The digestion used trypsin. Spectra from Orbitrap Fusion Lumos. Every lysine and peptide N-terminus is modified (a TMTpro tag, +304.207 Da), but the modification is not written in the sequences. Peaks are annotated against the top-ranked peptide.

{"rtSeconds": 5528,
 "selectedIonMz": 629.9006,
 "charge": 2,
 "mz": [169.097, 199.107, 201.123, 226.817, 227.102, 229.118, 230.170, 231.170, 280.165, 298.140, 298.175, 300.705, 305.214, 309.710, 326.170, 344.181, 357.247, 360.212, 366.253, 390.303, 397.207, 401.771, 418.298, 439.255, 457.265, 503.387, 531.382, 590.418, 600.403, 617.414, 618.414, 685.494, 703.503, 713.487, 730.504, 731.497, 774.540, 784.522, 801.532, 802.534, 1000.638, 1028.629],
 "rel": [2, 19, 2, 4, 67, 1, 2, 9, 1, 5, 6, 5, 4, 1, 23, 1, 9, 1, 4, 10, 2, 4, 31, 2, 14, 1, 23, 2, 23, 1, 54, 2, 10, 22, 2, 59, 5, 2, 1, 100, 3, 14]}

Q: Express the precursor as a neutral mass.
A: 1257.787 Da; that is (m/z − 1.00728) times 2.

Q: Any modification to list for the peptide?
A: No.

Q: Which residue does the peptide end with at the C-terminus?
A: Leucine or isoleucine, L/I.

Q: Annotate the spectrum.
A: 169.097 (internal AP) | 199.107 (internal PE-CO) | 201.123 (internal IS) | 227.102 (internal PE) | 229.118 (internal EV) | 231.170 (y2) | 298.140 (internal APE) | 305.214 (cleaved tag) | 326.170 (internal PEV) | 360.212 (y3) | 390.303 (a1) | 397.207 (internal APEV) | 418.298 (b1) | 439.255 (y4-H2O) | 457.265 (y4) | 503.387 (a2) | 531.382 (b2) | 590.418 (a3) | 600.403 (b3-H2O) | 618.414 (b3) | 703.503 (a4) | 713.487 (b4-H2O) | 731.497 (b4) | 774.540 (a5) | 784.522 (b5-H2O) | 802.534 (b5) | 1000.638 (a7) | 1028.629 (b7)

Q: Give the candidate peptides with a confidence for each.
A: IISLAPEVL, 0.99

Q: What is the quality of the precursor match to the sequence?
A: The deviation from the calculated m/z of 629.9007 is -0.2 ppm.

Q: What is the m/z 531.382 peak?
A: What appears at m/z 531.382 is b2, namely the first 2 residues (II), charge 1+.